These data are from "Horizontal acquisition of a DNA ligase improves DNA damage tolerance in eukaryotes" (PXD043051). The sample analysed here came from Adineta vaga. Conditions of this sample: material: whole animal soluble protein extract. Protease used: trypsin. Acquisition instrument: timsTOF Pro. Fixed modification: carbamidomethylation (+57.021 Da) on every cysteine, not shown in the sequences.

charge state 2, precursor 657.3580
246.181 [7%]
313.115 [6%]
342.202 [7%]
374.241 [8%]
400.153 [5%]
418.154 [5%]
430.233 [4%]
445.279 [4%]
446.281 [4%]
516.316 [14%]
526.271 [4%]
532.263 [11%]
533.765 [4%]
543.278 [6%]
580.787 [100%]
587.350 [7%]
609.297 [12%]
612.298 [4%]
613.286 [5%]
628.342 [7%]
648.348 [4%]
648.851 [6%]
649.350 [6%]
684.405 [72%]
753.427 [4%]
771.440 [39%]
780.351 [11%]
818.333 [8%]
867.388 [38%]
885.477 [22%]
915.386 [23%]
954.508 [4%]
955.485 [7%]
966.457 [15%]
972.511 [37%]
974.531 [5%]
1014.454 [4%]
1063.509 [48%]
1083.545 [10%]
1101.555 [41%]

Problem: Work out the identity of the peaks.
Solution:
684.41 y8
1101.56 y12
771.44 y9
972.51 y11
885.48 y10
516.32 y6
1083.55 y12-H2O
374.24 y4
955.49 y11-NH3
342.20 b3
587.35 y7
543.28 b5
649.35 precursor-NH3^2 M+1
648.85 precursor-NH3^2
418.15 internal ESNS
613.29 b6-NH3
445.28 y5
648.35 precursor-H2O^2
753.43 y9-H2O
612.30 b6-H2O
954.51 y11-H2O

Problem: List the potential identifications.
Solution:
1. LVESNSPAAAGGLK (0.99)

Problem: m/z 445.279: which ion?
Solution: Assignment for m/z 445.279: y5, i.e. the last 5 residues (AGGLK), charge 1+.

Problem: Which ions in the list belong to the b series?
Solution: b3 and b5.

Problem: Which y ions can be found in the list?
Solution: y4, y5, y6, y7, y8, y9, y10, y11 and y12.

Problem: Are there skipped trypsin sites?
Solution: Zero missed sites.